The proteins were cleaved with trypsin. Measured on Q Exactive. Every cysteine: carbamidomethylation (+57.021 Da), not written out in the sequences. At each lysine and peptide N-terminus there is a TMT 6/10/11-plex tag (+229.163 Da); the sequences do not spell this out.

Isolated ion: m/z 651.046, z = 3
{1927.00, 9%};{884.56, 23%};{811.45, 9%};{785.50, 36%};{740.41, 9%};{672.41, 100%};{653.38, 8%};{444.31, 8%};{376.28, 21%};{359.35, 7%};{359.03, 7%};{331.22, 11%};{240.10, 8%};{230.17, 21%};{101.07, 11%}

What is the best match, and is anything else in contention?
TILDLVQQASNYK (0.99)

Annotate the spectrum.
101.07 immonium Q
230.17 tag ion
331.22 b1
376.28 y1
444.31 b2
653.38 y3
672.41 b4
740.41 y4
785.50 b5
811.45 y5
884.56 b6

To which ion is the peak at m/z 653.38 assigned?
The peak at m/z 653.38 is the ion y3, which here means the last 3 residues (NYK), charge 1+.

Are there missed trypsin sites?
No.